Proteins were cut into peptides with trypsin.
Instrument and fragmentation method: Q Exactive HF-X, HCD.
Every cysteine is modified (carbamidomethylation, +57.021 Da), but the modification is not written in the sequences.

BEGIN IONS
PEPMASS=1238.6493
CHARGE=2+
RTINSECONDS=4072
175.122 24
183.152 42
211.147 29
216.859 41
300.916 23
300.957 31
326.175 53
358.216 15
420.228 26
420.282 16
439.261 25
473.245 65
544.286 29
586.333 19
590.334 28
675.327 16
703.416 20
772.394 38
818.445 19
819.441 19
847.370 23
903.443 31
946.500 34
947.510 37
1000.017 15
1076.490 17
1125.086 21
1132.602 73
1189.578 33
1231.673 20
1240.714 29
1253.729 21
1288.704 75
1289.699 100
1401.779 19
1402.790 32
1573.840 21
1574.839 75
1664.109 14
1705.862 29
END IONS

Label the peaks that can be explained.
175.122: y1
326.175: b3
358.216: y3-NH3
439.261: b4
473.245: int DPIF
544.286: int PIFDA
586.333: b5
590.334: y5
675.327: int PIFDAM
703.416: y6
772.394: b7
818.445: y7
819.441: y7 isotope
903.443: b8
946.500: y8
947.510: y8 isotope
1132.602: y10
1231.673: y11
1288.704: y12
1289.699: y12 isotope
1401.779: y13
1402.790: y13 isotope
1573.840: y15

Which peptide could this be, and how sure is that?
LDPIFDAMGDIGVSVQDLNTSIR, probability 85%

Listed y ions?
y1, y5, y6, y7, y8, y10, y11, y12, y13 and y15.

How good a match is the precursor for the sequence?
The error is +21.2 ppm, given a calculated m/z of 1238.6230.

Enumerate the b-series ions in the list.
b3, b4, b5, b7 and b8.